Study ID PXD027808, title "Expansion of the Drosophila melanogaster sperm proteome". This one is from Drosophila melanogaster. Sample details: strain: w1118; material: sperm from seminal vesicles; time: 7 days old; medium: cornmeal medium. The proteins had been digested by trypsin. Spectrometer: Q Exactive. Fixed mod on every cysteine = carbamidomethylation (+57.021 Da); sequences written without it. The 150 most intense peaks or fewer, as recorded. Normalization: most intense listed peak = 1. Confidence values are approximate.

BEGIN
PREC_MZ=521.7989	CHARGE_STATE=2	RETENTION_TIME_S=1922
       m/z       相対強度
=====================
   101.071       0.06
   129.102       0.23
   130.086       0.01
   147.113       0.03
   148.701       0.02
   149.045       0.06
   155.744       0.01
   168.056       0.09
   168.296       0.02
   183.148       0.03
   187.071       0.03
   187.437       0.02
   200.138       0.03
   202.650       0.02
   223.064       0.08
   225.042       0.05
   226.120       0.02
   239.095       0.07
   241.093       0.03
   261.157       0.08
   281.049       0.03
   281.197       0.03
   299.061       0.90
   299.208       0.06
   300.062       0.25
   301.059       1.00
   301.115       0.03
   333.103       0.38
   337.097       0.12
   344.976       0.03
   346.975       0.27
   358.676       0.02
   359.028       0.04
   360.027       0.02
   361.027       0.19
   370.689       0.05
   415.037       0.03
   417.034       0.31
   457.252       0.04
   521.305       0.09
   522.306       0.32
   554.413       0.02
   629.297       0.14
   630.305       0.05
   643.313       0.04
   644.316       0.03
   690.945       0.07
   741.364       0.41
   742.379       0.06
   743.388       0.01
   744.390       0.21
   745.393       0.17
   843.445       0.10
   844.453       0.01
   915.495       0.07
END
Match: KAVPDASLNK (0.90)
Elemental formula: C45H79N13O15
Monoisotopic mass: 1041.5819 Da
Matched intensity: 15%
Residues the ladder does not order: K1-A2, P4-L8
Fragment matches: 129.102 -> y1-H2O | 130.086 -> y1-NH3 | 147.113 -> y1 | 200.138 -> b2 | 261.157 -> y2 | 281.197 -> b3-H2O | 299.208 -> b3 | 744.390 -> y7 | 745.393 -> y7 iso1 | 843.445 -> y8 | 844.453 -> y8 iso1